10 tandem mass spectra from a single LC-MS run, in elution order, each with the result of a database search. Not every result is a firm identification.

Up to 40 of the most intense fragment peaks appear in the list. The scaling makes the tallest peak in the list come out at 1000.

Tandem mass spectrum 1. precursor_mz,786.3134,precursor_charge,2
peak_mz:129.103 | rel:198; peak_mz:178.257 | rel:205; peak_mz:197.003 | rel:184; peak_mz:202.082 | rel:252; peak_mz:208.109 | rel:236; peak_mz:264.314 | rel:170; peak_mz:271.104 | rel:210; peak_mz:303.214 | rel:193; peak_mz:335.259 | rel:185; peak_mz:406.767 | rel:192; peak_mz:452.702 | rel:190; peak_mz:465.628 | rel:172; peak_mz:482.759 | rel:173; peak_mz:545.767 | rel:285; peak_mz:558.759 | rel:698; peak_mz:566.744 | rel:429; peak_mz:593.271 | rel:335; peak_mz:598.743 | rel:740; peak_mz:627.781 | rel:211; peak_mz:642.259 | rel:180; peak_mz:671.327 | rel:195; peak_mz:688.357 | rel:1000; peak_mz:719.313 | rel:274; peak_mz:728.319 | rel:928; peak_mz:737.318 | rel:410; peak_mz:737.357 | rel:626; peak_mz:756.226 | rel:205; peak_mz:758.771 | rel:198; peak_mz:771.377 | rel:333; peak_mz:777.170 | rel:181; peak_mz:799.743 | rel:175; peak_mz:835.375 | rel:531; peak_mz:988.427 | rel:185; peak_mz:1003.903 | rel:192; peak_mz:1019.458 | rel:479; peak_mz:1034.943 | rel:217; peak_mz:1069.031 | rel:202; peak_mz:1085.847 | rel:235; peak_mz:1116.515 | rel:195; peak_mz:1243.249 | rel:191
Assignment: NSSS(ph)PPSPSSM(ox)NQR
Confidence: good
Backbone bonds with an ion: 5 of 13
Observed mass: 1570.612 Da
Interpreted peaks: y10++ = 558.759, y7+ = 835.375, y9+ = 1019.458, precursor-H3PO4++ = 737.318, y11-H3PO4++ = 593.271, y7-CH4SO+ = 771.377, b2+ = 202.082, b3-H2O+ = 271.104, y10+ = 1116.515, y8-H2O++ = 452.702, y11++ = 642.259

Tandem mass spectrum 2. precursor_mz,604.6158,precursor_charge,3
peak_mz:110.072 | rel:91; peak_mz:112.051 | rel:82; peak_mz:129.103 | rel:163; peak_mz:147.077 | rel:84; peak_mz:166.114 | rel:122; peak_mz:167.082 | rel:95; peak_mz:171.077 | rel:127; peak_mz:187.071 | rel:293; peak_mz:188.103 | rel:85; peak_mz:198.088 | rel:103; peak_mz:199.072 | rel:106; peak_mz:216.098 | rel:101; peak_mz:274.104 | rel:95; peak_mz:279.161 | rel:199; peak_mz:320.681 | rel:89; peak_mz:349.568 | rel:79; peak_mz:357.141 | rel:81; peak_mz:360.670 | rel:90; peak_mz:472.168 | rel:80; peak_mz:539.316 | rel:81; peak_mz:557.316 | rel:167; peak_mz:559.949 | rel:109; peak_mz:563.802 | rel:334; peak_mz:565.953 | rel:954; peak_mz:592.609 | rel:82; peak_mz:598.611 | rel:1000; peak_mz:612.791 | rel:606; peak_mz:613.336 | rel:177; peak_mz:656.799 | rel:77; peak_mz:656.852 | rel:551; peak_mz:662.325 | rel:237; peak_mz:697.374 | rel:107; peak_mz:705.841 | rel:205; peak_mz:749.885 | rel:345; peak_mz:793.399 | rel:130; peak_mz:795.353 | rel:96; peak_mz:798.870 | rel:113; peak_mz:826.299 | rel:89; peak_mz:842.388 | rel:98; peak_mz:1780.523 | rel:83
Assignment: QSGESVSSAALGT(ph)PERR
Confidence: firm
Backbone bonds with an ion: 8 of 16
Observed mass: 1810.826 Da
Interpreted peaks: precursor-H2O+++ = 598.611, y11++ = 612.791, y13-H3PO4++ = 656.852, y15-H3PO4++ = 749.885, y11-H3PO4++ = 563.802, internal GE = 187.071, y12++ = 662.325, y13++ = 705.841, y4++ = 279.161, y12-H3PO4++ = 613.336, y4+ = 557.316, y16-H3PO4++ = 793.399, y2++ = 166.114, y15++ = 798.870, y6-H3PO4+ = 697.374, b2-NH3+ = 199.072, b2-H2O+ = 198.088, b2+ = 216.098, y16++ = 842.388, y6+ = 795.353, internal SGE = 274.104, y5-H3PO4++ = 320.681, a2+ = 188.103, b5-NH3+ = 472.168

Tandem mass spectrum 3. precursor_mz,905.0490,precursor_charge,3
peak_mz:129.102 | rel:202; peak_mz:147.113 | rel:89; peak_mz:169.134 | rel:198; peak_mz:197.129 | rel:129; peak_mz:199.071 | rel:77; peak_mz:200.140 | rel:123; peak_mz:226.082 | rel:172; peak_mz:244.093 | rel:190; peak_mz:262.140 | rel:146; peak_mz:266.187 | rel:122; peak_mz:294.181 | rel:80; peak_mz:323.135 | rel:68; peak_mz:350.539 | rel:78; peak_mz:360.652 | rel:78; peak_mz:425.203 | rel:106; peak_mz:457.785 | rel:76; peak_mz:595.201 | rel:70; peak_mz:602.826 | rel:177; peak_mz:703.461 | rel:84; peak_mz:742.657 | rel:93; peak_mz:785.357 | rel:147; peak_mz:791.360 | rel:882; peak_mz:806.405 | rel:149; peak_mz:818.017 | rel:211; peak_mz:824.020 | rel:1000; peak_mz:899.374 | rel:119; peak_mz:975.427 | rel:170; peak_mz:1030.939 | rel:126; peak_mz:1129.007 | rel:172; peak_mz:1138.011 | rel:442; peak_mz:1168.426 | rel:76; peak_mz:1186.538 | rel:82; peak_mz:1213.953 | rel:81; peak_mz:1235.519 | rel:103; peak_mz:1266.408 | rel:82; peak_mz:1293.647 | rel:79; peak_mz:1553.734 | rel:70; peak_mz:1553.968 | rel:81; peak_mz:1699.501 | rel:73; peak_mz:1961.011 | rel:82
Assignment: ENPPVEDS(ph)SDEDDKRNPGNLYDK
Confidence: tentative
Competing matches: ENPPVEDSS(ph)DEDDKRNPGNLYDK - tentative
Positional isomers that this scan does not fully resolve.
Observed mass: 2712.125 Da
Interpreted peaks (top candidate): y21+++ = 824.020, y20-H3PO4++ = 1138.011, y1-H2O+ = 129.102, b2+ = 244.093, y10++ = 602.826, b2-H2O+ = 226.082, y17-H3PO4++ = 975.427, y7+ = 806.405, y2+ = 262.140, precursor-NH3+++ = 899.374, y3+ = 425.203, y21++ = 1235.519, y1+ = 147.113, y21-H3PO4++ = 1186.538, internal PPV = 294.181, b3-H2O+ = 323.135

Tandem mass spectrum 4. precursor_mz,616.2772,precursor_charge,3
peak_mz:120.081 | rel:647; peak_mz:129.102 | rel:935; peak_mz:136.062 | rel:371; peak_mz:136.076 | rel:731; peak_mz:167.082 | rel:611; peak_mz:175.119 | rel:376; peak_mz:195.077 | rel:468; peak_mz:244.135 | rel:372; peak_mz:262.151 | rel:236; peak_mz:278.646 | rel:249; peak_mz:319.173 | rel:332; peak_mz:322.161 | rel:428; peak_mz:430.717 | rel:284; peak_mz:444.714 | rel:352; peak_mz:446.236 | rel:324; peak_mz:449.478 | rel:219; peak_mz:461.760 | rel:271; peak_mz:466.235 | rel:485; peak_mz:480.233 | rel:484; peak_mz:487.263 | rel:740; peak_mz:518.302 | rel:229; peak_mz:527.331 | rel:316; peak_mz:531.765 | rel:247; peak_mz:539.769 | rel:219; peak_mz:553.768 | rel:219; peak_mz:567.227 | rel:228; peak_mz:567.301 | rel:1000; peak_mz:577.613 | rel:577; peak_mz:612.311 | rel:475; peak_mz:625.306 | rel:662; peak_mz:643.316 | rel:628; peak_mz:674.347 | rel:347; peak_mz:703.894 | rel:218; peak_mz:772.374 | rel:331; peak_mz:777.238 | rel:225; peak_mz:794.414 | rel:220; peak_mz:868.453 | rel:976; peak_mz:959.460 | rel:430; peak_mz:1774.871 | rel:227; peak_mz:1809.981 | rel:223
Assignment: DKDREPFAFSS(ph)PASGR
Confidence: good
Backbone bonds with an ion: 6 of 15
Observed mass: 1845.810 Da
Interpreted peaks: y5+ = 487.263, immonium F = 120.081, y7-H3PO4+ = 643.316, b8++ = 480.233, b8+ = 959.460, y7-H3PO4++ = 322.161, y1+ = 175.119, y5++ = 244.135, b7++ = 444.714, y3+ = 319.173, y6-H3PO4++ = 278.646, b9++ = 553.768

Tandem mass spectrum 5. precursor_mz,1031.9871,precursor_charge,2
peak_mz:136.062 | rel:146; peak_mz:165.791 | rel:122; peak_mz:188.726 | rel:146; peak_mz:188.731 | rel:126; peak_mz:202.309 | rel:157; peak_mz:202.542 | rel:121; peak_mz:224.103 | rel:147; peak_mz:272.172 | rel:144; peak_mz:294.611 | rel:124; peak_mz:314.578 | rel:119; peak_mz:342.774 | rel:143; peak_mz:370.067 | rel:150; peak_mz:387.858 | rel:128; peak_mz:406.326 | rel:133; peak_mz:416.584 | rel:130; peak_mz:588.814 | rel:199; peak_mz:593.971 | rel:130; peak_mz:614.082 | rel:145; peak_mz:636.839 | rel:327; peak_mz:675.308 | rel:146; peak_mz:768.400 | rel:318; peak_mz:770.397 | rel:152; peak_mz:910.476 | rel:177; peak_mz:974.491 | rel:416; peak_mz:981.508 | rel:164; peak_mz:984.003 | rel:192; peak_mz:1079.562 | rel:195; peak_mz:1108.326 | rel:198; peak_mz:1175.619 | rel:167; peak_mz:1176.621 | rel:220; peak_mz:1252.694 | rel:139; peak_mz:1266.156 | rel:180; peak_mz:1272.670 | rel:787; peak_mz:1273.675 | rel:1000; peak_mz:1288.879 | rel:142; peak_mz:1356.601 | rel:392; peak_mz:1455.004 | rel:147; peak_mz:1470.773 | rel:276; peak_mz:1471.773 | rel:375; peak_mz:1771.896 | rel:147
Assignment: GPSPSS(ph)PTPPPAAAPAEQAPR
Confidence: fair
Competing matches: GPS(ph)PSSPTPPPAAAPAEQAPR - speculative
Positional isomers that this scan does not fully resolve.
Observed mass: 2061.960 Da
Interpreted peaks (top candidate): y13+ iso1 = 1273.675, y13+ = 1272.670, y15+ iso1 = 1471.773, y13++ = 636.839, y7+ = 768.400, y15+ = 1470.773, y12+ iso1 = 1176.621, y9+ = 910.476, y12+ = 1175.619, y10+ = 981.508, y16-H3PO4++ = 770.397, b3-H2O+ = 224.103, y2+ = 272.172

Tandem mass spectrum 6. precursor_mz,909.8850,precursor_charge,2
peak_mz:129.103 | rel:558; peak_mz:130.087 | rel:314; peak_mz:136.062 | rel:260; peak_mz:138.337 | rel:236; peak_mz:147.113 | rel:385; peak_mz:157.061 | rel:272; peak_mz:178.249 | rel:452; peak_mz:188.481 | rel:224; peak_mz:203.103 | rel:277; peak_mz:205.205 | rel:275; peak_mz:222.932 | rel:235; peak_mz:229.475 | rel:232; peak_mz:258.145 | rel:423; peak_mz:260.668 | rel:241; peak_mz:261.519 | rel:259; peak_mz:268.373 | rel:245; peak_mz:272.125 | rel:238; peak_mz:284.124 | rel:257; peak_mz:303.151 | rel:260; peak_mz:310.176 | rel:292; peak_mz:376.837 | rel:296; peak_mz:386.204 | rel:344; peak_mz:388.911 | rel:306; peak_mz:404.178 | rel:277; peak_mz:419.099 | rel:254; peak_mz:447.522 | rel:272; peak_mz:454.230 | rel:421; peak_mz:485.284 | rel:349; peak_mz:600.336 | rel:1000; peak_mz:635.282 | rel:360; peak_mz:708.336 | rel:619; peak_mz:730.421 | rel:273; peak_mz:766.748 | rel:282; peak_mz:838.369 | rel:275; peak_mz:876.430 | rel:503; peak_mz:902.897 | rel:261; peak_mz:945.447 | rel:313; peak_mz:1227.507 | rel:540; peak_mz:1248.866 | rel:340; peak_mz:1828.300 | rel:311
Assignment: TTSTSNPSS(ph)PAPDWYK
Confidence: good
Backbone bonds with an ion: 6 of 15
Observed mass: 1817.755 Da
Interpreted peaks: y5+ = 708.336, y1-H2O+ = 129.103, y10+ = 1227.507, y7+ = 876.430, y1+ = 147.113, y1-NH3+ = 130.087, y8-H3PO4+ = 945.447, y2+ = 310.176, b2+ = 203.103, internal APD = 284.124, b3-H2O+ = 272.125

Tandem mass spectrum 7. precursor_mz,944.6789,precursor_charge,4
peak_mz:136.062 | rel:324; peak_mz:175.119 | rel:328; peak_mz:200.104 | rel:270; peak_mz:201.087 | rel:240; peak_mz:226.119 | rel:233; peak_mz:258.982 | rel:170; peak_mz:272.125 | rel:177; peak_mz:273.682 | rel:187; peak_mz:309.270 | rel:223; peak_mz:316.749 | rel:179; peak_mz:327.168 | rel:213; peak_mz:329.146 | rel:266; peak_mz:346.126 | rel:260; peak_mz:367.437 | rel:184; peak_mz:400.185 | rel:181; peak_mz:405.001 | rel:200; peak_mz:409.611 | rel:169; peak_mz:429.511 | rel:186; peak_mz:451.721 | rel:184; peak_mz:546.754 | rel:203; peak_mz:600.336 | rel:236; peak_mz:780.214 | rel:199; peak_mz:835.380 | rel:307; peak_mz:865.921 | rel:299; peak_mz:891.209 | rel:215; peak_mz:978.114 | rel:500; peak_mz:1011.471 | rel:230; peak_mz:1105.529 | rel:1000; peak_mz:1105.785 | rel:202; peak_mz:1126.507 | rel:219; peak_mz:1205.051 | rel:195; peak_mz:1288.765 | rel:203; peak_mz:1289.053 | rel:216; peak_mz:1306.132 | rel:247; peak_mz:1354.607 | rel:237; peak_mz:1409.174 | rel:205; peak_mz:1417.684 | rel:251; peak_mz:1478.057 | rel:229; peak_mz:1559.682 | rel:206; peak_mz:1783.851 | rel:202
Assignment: AGAEASEEVPQTSLSSARPGT(ph)PSDHQPQEATQFER
Confidence: speculative
Competing matches: AGAEASEEVPQTS(ph)LSSARPGTPSDHQPQEATQFER - speculative; AGAEASEEVPQTSLS(ph)SARPGTPSDHQPQEATQFER - speculative; AGAEASEEVPQTSLSS(ph)ARPGTPSDHQPQEATQFER - speculative
Positional isomers that this scan does not fully resolve.
Observed mass: 3774.686 Da
Interpreted peaks (top candidate): y9+ = 1105.529, y26+++ = 978.114, y1+ = 175.119, y14++ = 835.380, b3+ = 200.104, b4+ = 329.146, internal SEE = 346.126, y26-H3PO4++ = 1417.684, y3++ = 226.119, internal PQT = 327.168, b5+ = 400.185, internal AEA = 272.125

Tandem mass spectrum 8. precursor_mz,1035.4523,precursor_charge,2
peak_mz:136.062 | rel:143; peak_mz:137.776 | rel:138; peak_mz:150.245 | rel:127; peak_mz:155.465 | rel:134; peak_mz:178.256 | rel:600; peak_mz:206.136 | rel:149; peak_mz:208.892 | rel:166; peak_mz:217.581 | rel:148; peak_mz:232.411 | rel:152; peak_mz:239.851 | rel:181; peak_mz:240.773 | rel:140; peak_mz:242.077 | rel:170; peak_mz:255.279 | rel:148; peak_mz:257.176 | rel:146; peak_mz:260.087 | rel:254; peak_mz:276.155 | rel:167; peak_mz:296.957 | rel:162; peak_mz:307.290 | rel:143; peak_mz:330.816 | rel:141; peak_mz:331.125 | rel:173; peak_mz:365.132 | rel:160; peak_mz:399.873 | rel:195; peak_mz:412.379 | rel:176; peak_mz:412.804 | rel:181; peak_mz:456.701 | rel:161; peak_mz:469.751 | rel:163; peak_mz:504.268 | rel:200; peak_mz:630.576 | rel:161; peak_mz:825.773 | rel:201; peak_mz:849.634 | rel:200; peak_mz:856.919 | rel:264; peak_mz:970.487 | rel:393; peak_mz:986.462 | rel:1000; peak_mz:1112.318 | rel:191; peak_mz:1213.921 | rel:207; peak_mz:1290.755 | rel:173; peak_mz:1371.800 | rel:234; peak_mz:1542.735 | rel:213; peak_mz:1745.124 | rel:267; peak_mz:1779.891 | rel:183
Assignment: GSDAVSETS(ph)SVSHIEDLEK
Confidence: speculative
Competing matches: GSDAVSET(ph)SSVSHIEDLEK - speculative; GSDAVSETSS(ph)VSHIEDLEK - speculative; GSDAVS(ph)ETSSVSHIEDLEK - speculative
Positional isomers that this scan does not fully resolve.
Observed mass: 2068.890 Da
Interpreted peaks (top candidate): precursor-H3PO4++ = 986.462, y8+ = 970.487, y16-H3PO4++ = 856.919, b3+ = 260.087, y14-H3PO4+ = 1542.735, y4+ = 504.268, b4+ = 331.125, b3-H2O+ = 242.077, y2+ = 276.155

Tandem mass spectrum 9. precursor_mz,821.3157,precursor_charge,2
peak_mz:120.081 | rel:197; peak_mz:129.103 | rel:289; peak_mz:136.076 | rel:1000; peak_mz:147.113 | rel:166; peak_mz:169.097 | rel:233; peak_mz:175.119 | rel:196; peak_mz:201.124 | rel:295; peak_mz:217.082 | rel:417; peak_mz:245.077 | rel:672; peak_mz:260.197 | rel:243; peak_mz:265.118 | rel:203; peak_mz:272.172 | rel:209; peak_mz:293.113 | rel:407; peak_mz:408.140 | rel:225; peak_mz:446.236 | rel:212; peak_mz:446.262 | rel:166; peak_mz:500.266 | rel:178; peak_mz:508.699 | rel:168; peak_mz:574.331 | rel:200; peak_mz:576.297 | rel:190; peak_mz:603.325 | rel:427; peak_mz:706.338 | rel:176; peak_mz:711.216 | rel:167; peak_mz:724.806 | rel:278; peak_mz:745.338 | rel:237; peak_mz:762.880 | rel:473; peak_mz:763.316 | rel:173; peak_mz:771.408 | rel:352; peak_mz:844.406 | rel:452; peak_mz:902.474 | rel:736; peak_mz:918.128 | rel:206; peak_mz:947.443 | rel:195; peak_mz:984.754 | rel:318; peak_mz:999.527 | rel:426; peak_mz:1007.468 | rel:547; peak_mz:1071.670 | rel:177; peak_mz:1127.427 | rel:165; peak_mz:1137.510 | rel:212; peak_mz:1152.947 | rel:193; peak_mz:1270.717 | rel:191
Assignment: DEYEYVS(ph)DDGELK
Confidence: firm
Backbone bonds with an ion: 5 of 12
Observed mass: 1640.617 Da
Interpreted peaks: immonium Y = 136.076, b2+ = 245.077, y9-H3PO4+ = 1007.468, y8-H3PO4+ = 844.406, a2+ = 217.082, y1-H2O+ = 129.103, y2+ = 260.197, y7-H3PO4+ = 745.338, b3+ = 408.140, y1+ = 147.113, y4+ = 446.262

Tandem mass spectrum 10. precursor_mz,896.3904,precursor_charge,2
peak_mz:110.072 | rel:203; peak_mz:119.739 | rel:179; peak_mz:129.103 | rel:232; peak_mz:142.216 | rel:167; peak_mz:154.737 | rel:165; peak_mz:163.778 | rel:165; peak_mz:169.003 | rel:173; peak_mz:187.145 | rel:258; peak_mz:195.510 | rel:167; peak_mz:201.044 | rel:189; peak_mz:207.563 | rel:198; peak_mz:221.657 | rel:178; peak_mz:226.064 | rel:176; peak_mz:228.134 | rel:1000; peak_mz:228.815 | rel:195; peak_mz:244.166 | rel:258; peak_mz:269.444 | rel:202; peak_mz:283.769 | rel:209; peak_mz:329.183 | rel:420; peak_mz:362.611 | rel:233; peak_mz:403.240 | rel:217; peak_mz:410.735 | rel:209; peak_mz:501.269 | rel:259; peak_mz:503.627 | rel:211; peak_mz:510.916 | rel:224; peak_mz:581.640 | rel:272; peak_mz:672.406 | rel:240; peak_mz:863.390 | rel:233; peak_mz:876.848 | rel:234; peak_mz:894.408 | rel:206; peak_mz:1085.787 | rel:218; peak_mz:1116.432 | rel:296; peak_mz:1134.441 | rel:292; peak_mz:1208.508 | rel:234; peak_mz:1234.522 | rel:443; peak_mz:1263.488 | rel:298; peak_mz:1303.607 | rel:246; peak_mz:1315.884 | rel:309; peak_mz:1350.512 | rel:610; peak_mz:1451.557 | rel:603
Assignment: GGLLTSEEDSGFSTS(ph)PK
Confidence: fair
Competing matches: GGLLTSEEDSGFS(ph)TSPK - speculative; GGLLTSEEDSGFST(ph)SPK - speculative
Positional isomers that this scan does not fully resolve.
Observed mass: 1790.766 Da
Interpreted peaks (top candidate): b3+ = 228.134, y12+ = 1350.512, y13+ = 1451.557, y11+ = 1263.488, y10-H2O+ = 1116.432, y10+ = 1134.441, y5-H3PO4+ = 501.269, y2+ = 244.166, y1-H2O+ = 129.103

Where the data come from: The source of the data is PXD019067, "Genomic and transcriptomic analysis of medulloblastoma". Sample: Mus musculus. The study asks how loss of the nuclear-envelope phosphatase CTDNEP1 drives MYC-amplified medulloblastoma. Label-free phosphoproteomics compared primary cerebellar neural progenitor cells from Ctdnep1 conditional knockout mice with control mice to find candidate CTDNEP1 substrates. Primary cerebellar neural progenitor cells, trypsin digestion, phosphopeptide analysis; nano-LC (EASY-nLC 1200, PepMap C18, 260 min gradient) on Orbitrap Fusion Lumos, data-dependent HCD MS/MS, label-free; PEAKS Studio 8.5. Sample details: material: cerebellar neural progenitor cells (primary culture); extract: phosphopeptides. Protease used: trypsin.